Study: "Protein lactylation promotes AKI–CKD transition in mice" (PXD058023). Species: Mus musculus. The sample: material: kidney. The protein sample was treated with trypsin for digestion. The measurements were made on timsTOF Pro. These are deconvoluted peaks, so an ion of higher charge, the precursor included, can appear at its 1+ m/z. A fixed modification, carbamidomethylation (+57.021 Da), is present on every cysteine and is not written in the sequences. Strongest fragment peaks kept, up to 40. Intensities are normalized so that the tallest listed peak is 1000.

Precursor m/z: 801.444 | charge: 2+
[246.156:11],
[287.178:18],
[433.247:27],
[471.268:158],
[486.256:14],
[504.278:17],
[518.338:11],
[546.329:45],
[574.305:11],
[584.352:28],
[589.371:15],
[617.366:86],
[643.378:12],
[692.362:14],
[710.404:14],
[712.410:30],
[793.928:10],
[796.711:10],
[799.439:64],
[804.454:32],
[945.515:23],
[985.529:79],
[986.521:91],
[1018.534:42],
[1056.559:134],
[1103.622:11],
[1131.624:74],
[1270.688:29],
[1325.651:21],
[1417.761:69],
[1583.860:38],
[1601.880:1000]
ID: IAFK[hydroxyisobutyryl]AWSQLPGAAR
P(correct): 90%
Lower-ranked matches: none found
Modified residues: hydroxyisobutyrylation on K4
Elemental formula: C75H116N20O19
Share of listed intensity explained: 86%
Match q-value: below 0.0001
Source protein: Aldehyde dehydrogenase family 16 member A1 (Aldh16a1, Q571I9)
Residues: 88-101
Observed mass: 1600.873 Da
Residues whose order the peaks leave open: I1-A2, P10-A12, A13-R14
Interpreted peaks: 246.156 y2+, 471.268 y5+, 584.352 y6+, 712.410 y7+, 799.439 y8+, 985.529 y9+, 1056.559 y10+, 1270.688 y11+, 1417.761 y12+, 546.329 b4+, 617.366 b5+, 1018.534 b8+, 1131.624 b9+, 518.338 a4+, 589.371 a5+, 1103.622 a9+, 1601.880 parent+, 433.247 int. AFK[hydroxyisobutyryl], 504.278 int. AFK[hydroxyisobutyryl]A